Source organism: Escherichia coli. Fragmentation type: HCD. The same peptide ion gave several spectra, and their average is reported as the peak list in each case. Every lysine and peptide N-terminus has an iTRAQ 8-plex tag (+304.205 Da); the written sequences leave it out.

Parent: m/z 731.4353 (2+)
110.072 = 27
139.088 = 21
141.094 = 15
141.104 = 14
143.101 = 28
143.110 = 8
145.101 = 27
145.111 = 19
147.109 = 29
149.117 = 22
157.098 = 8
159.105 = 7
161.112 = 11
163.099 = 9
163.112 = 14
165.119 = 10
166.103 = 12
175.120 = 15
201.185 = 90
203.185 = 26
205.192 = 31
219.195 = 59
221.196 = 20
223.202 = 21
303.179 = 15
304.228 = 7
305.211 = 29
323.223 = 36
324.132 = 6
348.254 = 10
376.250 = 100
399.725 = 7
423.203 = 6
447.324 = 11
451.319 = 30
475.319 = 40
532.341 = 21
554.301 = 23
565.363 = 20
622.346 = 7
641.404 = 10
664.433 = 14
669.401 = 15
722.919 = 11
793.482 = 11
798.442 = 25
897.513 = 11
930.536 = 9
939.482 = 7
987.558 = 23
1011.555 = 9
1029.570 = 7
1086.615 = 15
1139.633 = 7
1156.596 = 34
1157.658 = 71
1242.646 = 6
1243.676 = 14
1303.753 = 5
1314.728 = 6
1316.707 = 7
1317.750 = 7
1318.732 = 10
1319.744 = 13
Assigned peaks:
ion	m/z
y1	451.319
y2	565.363
y3	664.433
y4	793.482
y5	930.536
y6	987.558
y7	1086.615
b1	376.250
b2	475.319
b3	532.341
b4	669.401
b5	798.442
b5(2+)	399.725
b6	897.513
b7	1011.555
a1	348.254
a2	447.324
a4	641.404
prec-17(2+)	722.919
int. GHE	324.132
int. VGHE	423.203
imm H	110.072
intact tag	305.211
Top candidate: AVGHEVNK
Estimated confidence: 99%
Not ruled out: none
Chemical formula: C50[13C]14H108N18[15N]2O18
Calculated monoisotopic mass: 1460.8561 Da
Source protein: Signal recognition particle protein (ffh, P0AGD7)